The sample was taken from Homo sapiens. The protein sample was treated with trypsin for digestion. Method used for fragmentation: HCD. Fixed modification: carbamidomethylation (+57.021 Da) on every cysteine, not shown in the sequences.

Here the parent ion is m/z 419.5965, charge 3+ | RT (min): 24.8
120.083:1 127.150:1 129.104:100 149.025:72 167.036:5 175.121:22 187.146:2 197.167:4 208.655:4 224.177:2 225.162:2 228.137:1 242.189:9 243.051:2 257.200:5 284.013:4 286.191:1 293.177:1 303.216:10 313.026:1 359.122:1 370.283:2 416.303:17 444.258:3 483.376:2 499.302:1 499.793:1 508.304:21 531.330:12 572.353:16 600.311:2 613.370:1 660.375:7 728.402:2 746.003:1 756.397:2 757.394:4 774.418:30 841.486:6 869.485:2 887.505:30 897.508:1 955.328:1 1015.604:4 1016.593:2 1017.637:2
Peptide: IKKLNEDLKR, firm, 99%
Formula: C55H101N17O16 | Calculated monoisotopic mass: 1255.7612 Da | Precursor mass error: +5.1 ppm | From protein: Leucine-rich repeat-containing protein 39 (LRRC39, Q96DD0) | Measured neutral mass: 1255.768 Da | Order not shown by the fragments: none
Assigned peaks:
175.121  y1
303.216  y2
416.303  y3
208.655  y3^2
531.330  y4
660.375  y5
774.418  y6
887.505  y7
444.258  y7^2
1015.604  y8
508.304  y8^2
572.353  y9^2
242.189  b2
370.283  b3
483.376  b4
841.486  b7
286.191  y2-NH3
757.394  y6-NH3
499.302  y8-H2O^2
499.793  y8-NH3^2
224.177  b2-H2O
225.162  b2-NH3
228.137  internal LN
257.200  internal KK
359.122  internal NED